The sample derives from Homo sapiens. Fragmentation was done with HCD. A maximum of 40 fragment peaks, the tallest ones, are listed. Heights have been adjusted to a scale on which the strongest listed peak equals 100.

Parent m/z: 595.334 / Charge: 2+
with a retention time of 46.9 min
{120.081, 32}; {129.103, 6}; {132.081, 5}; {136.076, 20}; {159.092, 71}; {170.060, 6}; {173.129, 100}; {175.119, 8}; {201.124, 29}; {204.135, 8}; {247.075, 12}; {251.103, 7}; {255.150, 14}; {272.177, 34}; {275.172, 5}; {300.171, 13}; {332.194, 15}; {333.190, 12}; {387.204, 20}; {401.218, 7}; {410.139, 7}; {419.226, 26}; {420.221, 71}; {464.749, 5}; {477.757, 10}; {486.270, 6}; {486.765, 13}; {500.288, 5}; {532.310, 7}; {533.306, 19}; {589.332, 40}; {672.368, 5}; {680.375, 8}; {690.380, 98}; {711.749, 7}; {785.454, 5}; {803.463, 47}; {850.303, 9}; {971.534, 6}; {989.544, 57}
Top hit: TVWLTGLSGAGK (confidence 0.99)
Modifications: none | Calculated monoisotopic mass: 1188.6503 Da | Precursor neutral mass: 1188.653 Da | Residues the ladder does not order: T1-V2, G11-K12
Explained peaks: 129.10 -> y1-18, 159.09 -> imm(W), 173.13 -> a2, 201.12 -> b2, 204.14 -> y2, 272.18 -> int WL-28, 275.17 -> y3, 300.17 -> int WL, 332.19 -> y4, 387.20 -> b3, 401.22 -> y5-18, 419.23 -> y5, 486.27 -> y10-18^2, 486.77 -> y10-17^2, 500.29 -> b4, 532.31 -> y6, 589.33 -> y7, 672.37 -> y8-18, 690.38 -> y8, 785.45 -> y9-18, 803.46 -> y9, 971.53 -> y10-18, 989.54 -> y10
Apparently also in the isolation window: MDYYDSEHHEDFEFISGTR [z=4] - 175.12 -> y1, 247.08 -> b2, 333.19 -> y3, 410.14 -> b3, 420.22 -> y4, 533.31 -> y5, 680.38 -> y6